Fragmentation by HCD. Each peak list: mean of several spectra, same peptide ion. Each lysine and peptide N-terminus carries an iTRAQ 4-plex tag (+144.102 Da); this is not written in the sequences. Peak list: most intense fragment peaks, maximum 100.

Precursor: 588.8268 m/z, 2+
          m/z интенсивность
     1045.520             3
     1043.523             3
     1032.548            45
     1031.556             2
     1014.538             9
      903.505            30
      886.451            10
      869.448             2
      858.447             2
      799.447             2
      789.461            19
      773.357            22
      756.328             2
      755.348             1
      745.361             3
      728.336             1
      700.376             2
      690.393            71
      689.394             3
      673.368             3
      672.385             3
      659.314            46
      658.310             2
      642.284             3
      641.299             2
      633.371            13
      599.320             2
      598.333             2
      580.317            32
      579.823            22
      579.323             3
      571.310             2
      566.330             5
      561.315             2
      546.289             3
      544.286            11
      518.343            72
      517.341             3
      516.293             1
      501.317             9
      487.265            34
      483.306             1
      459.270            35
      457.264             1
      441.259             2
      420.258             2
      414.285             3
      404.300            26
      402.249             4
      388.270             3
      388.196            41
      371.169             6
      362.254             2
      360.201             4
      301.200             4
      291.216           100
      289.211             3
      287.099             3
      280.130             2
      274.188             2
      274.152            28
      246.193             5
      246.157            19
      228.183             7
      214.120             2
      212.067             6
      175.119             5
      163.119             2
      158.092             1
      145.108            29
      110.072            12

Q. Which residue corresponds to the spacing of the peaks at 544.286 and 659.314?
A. The distance between the peaks is 115.028, which fits the residue mass of aspartate (D), 115.027.

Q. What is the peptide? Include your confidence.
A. ENVGDNIK
Reliability: near certain, 99%

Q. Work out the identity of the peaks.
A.
| m/z | ion |
|---|---|
| 291.216 | y1+ |
| 518.343 | y3+ |
| 690.393 | y5+ |
| 659.314 | b5+ |
| 388.196 | b2+ |
| 459.270 | a3+ |
| 487.265 | b3+ |
| 580.317 | p-NH3++ |
| 903.505 | y7+ |
| 145.108 | intact tag |
| 274.152 | b1+ |
| 404.300 | y2+ |
| 773.357 | b6+ |
| 579.823 | p-H2O++ |
| 246.157 | a1+ |
| 789.461 | y6+ |
| 633.371 | y4+ |
| 544.286 | b4+ |
| 501.317 | y3-NH3+ |
| 371.169 | b2-NH3+ |
| 360.201 | a2+ |
| 673.368 | y5-NH3+ |
| 287.099 | internal GDN |
| 745.361 | a6+ |
| 642.284 | b5-NH3+ |
| 672.385 | y5-H2O+ |
| 756.328 | b6-NH3+ |
| 214.120 | internal NV |
| 641.299 | b5-H2O+ |
| 274.188 | y1-NH3+ |
| 516.293 | a4+ |
| 755.348 | b6-H2O+ |

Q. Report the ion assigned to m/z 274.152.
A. It is b1+ at m/z 274.152: the first residue (E), charge 1+.

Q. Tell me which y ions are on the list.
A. y1, y2, y3, y4, y5, y6 and y7.